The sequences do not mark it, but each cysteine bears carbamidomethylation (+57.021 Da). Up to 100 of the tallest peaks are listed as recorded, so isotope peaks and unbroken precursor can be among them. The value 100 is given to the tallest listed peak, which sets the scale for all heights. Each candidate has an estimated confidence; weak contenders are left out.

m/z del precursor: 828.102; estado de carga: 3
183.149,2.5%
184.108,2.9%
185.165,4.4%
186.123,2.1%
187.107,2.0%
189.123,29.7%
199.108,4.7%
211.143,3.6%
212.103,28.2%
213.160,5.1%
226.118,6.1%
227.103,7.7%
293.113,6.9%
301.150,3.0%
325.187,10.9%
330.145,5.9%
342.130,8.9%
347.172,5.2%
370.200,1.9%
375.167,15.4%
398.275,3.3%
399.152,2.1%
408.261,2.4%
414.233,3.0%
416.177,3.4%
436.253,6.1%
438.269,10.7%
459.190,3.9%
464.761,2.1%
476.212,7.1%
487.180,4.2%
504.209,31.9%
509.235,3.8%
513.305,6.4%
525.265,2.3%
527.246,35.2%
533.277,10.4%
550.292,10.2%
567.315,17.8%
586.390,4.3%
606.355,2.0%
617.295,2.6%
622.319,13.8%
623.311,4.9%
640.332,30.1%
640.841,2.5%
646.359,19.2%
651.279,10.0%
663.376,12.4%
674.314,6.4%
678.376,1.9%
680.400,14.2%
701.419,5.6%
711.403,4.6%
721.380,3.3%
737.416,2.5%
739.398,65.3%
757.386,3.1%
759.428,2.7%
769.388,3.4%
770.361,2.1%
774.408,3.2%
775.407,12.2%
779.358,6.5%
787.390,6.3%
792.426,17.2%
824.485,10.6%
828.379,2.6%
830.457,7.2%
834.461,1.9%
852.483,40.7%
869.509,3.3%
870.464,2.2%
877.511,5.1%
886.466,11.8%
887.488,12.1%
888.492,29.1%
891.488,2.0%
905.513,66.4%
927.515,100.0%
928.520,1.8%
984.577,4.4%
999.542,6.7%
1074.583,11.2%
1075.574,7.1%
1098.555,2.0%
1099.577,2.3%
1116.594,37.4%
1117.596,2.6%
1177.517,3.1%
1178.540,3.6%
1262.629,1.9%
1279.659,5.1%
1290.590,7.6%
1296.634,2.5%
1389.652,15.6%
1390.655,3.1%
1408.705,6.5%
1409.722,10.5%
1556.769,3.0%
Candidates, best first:
1. GPAPLNLEIPNYEFPEDGKLVIG (near certain, 99%)
Theoretical neutral mass: 2481.2791 Da
Matched intensity: 68%
Bonds covered: 14 of 22
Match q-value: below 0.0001
From protein: Cytochrome b-c1 complex subunit Rieske, mitochondrial (SMACR_04732, A0A8S8ZFT7)
Location: 290-312
Organism: Sordaria macrospora
Stretches of unproven order: G1-A3, P4-L5, P10-N11, G18-V21, I22-G23
Assignments:
y2 +IG: 189.12
y6: 586.39
y7 +D: 701.42
y8 +E: 830.46
y9 +P: 927.52
y10 +F: 1074.58
b3 +GPA: 226.12
b5 +PL: 436.25
b6 +N: 550.29
b7 +L: 663.38
b8 +E: 792.43
b9 +I: 905.51
b11 +PN: 1116.59
b12 +Y: 1279.66
b13 +E: 1408.71
b6-NH3: 533.28
b7-NH3: 646.36
b8-H2O: 774.41
b8-NH3: 775.41
b9-H2O: 887.49
b9-NH3: 888.49
b11-NH3: 1099.58
b12-NH3: 1262.63
a5: 408.26
a9: 877.51
int(PL-CO): 183.15
int(PN-CO): 184.11
int(LV-CO): 185.17
int(GK): 186.12
int(PE-CO): 199.11
int(PL): 211.14
int(PN): 212.10
int(LV): 213.16
int(PE): 227.10
int(YE): 293.11
int(DGK): 301.15
int(PLN): 325.19
int(PED): 342.13
int(PNY): 375.17
int(GKLV): 398.28
int(PEDG): 399.15
int(DGKL): 414.23
int(PLNL): 438.27
int(PNYE): 504.21
int(PEDGK): 527.25
int(PLNLE): 567.32
int(PAPLNL): 606.36
int(PEDGKL): 640.33
int(PNYEF): 651.28
int(PLNLEI): 680.40
y9 13C: 928.52
b11 13C: 1117.60

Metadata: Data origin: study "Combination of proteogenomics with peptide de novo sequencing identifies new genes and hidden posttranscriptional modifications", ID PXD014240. In terms of species, the sample is from Sordaria macrospora. Sample details: strain: R19027 (wild type); genotype: wild type; genome: PRJNA391581; material: mycelium; time: 7 days; medium: BMM liquid medium; method: trypsin digestion, pH 8. The proteins underwent trypsin digestion.